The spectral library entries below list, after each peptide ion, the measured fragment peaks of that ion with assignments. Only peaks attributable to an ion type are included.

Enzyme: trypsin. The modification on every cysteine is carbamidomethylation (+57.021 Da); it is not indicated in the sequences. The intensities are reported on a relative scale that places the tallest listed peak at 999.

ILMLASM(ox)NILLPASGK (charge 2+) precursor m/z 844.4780
```text
    129.102 = 100 <y(1)-H2O>
    147.112 = 99 <y(1)>
    169.096 = 28 <int(PA)>
    199.180 = 220 <a(2)>
    204.134 = 55 <y(2)>
    217.136 = 121 <int(LM-CO)>
    227.175 = 406 <b(2)>
    245.131 = 51 <int(LM)>
    291.166 = 128 <y(3)>
    316.167 = 42 <int(MLA)>
    358.215 = 192 <b(3)>
    362.203 = 49 <y(4)>
    429.251 = 49 <int(LMLA)>
    459.255 = 999 <y(5)>
    462.199 = 47 <int(SM(ox)NI)>
    572.338 = 198 <y(6)>
    685.425 = 178 <y(7)>
    798.508 = 34 <y(8)>
    890.436 = 31 <b(8)>
    912.551 = 109 <y(9)>
    1003.525 = 119 <b(9)>
    1059.577 = 32 <y(10)>
    1082.616 = 47 <y(11)-CH4SO>
    1146.620 = 198 <y(11)>
    1153.653 = 95 <y(12)-CH4SO>
    1217.648 = 93 <y(12)>
    1330.741 = 34 <y(13)>
```
P(correct): 0.99